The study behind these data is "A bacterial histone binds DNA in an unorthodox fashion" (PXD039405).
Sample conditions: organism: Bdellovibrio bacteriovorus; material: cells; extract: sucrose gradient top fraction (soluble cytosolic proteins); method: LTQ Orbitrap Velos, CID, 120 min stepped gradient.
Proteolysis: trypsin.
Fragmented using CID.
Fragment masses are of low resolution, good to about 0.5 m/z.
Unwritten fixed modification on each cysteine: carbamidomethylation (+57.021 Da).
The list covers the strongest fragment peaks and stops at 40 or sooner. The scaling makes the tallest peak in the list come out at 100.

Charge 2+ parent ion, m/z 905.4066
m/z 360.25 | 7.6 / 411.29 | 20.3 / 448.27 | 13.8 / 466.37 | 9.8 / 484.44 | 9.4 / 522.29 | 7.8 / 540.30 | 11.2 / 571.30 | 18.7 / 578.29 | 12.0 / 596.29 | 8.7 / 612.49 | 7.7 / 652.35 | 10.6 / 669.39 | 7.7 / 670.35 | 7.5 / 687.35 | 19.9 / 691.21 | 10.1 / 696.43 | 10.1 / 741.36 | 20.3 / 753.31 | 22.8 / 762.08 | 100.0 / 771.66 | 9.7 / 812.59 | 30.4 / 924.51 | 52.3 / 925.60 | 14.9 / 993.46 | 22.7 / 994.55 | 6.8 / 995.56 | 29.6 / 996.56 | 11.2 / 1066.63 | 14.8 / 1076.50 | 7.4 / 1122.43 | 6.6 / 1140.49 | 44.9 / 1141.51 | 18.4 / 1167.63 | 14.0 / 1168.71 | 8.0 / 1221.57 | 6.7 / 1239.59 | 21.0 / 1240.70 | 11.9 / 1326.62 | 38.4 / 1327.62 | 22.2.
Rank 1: ADTPVSVM(ox)TSNNESWR (confident)
Modified residues: oxidation on M8 | Molecular formula: C74H116N22O29S | Monoisotopic mass: 1808.7999 Da | Source protein: Phospholipase D family protein (Bd1516, Q6MMV7) | Residues: 130-145 | Taxon: Bdellovibrio bacteriovorus | Observed mass: 1808.799 Da
Marked peaks: 762.08 (y13^2), 1140.49 (y9), 1326.62 (y11), 812.59 (y14^2), 993.46 (y8), 1327.62 (y11 iso1), 1239.59 (y10), 571.30 (b6), 1141.51 (y9 iso1), 448.27 (y3), 1240.70 (y10 iso1), 652.35 (b7-18), 691.21 (y5), 466.37 (b5-18), 484.44 (b5), 670.35 (b7), 994.55 (y8 iso1), 1221.57 (y10-18), 1122.43 (y9-18)